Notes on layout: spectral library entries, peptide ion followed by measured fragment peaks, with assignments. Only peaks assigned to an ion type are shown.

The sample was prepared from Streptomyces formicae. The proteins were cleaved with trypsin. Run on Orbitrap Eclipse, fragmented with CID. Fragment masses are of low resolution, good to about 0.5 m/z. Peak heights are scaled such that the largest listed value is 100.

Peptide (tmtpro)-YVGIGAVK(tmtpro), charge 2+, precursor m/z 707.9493
965.5/10% [b7+i]
964.6/58% [b7]
948.6/8% [y7+i]
947.6/85% [y7]
866.4/8% [b6+i]
865.5/38% [b6]
849.4/12% [y6+i]
848.5/78% [y6]
794.5/22% [b5]
791.5/18% [y5]
738.4/8% [b4+i]
737.5/59% [b4]
698.9/37% [prec-18^2]
679.7/8% [y4+i]
678.5/100% [y4]
624.4/31% [b3]
621.4/10% [y3]
568.3/6% [b2+i]
567.3/66% [b2]
550.4/36% [y2]
469.2/6% [b1+i]
468.3/71% [b1]
451.3/81% [y1]
440.2/16% [a1]
How sure: confident, 99%

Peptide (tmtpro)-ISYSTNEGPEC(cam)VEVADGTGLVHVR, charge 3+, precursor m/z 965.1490
1641.8/17% [b12]
1383.6/18% [b10+i]
1382.7/29% [b10]
1365.7/22% [b10-17]
1360.6/30% [b23^2]
1311.0/21% [b22^2]
1252.7/68% [y12]
1239.1/10% [y23^2]
1157.6/57% [b8+i]
1156.5/98% [b8]
1139.5/13% [b8-17]
1124.6/33% [y11+i]
1123.6/48% [y11]
1100.6/68% [b7+i]
1099.5/100% [b7]
1024.6/84% [y10]
970.5/10% [b6]
954.4/30% [y9+i]
953.6/60% [y9]
935.9/13% [b14^2]
898.4/71% [y17^2]
869.4/15% [y16^2]
857.4/11% [b5+i]
856.5/25% [b5]
839.5/56% [y8+i]
838.5/92% [y8]
821.3/12% [b12^2 or y15^2]
755.4/14% [b4]
680.5/34% [y6]
668.4/25% [b3]
510.3/17% [y4]
418.2/22% [b1 or y12^3]
411.2/29% [y3]
How sure: confident, 99%

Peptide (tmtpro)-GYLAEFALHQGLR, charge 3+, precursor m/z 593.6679
1169.6/21% [b8]
1056.6/20% [b7]
941.5/18% [y8]
839.5/28% [b5+i]
838.4/74% [b5]
802.9/16% [b12^2]
794.5/34% [y7]
724.4/16% [y6+i]
723.5/46% [y6]
717.9/25% [b10^2]
709.3/70% [y12^2 or b4]
653.8/21% [b9^2]
639.3/10% [b3+i]
638.3/38% [b3]
611.3/12% [y5+i]
610.4/92% [y5]
571.3/12% [y10^2]
562.4/9% [y10-18^2]
535.9/13% [y9^2]
528.8/24% [b7^2]
525.3/10% [b2]
493.3/36% [b6^2]
471.3/100% [y8^2]
362.3/14% [b1 or y6^2]
355.2/10% [b4^2]
345.1/21% [y3]
How sure: confident, 99%

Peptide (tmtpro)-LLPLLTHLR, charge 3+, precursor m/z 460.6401
753.5/3% [y6+i]
752.5/9% [y6]
742.5/15% [b4+i]
741.5/50% [b4]
640.4/13% [y5+i]
639.4/49% [y5]
621.4/7% [y5-18]
603.4/6% [b8^2]
546.9/4% [b7^2]
531.4/100% [b2]
527.3/14% [y4+i]
526.3/73% [y4]
478.4/8% [b6^2]
454.7/55% [prec-18^3]
427.9/5% [b5^2]
425.3/82% [y3 or y7^2]
418.3/15% [b1]
416.2/12% [y7-18^2]
407.3/3% [y3-18]
320.2/20% [y5^2]
314.7/42% [b3^2]
288.2/10% [y2]
263.6/13% [y4^2]
175.1/4% [y1]
How sure: confident, 99%